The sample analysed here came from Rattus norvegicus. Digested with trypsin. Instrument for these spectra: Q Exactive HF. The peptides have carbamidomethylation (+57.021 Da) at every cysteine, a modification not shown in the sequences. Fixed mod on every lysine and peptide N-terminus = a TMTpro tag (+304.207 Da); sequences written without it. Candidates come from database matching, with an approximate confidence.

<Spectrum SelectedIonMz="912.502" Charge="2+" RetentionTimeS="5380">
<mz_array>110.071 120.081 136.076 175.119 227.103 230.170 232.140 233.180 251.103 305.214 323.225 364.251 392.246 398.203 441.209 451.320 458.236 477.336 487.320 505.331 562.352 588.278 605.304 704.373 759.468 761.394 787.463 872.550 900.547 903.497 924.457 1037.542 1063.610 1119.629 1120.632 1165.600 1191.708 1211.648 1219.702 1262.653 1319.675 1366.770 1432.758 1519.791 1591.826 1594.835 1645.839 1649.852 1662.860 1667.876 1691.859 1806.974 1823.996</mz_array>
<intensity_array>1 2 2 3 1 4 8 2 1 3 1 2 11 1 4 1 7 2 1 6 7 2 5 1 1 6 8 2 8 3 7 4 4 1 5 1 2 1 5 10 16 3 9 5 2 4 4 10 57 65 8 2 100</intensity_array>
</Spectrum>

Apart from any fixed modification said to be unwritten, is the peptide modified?
No, none.

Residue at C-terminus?
Residue: arginine (R).

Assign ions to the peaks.
y1: 175.119
y2: 232.140
y4: 458.236
y5: 605.304
y6: 704.373
y7: 761.394
y8: 924.457
y9: 1037.542
y10: 1165.600
y11: 1262.653
y12: 1319.675
y13: 1432.758
b1: 392.246
b2: 505.331
b3: 562.352
b5: 787.463
b6: 900.547
b7: 1063.610
b8: 1120.632
b9: 1219.702
b10: 1366.770
y4-NH3: 441.209
y5-NH3: 588.278
b2-H2O: 487.320
a1: 364.251
a2: 477.336
a5: 759.468
a6: 872.550
a9: 1191.708
prec-H2O^2: 903.497
prec: 1823.996
Imm-F: 120.081
Imm-Y: 136.076
intact tag: 305.214

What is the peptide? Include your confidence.
1. SLGPQLYGVFPEGR (confidence 99%)

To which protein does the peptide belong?
Choline/ethanolamine kinase (Chkb, O54783), residues 130 to 143.

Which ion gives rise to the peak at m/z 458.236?
The ion observed at m/z 458.236 is y4. It represents the last 4 residues (PEGR), charge 1+.

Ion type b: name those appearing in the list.
b1, b2, b3, b5, b6, b7, b8, b9 and b10.

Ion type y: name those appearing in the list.
y1, y2, y4, y5, y6, y7, y8, y9, y10, y11, y12 and y13.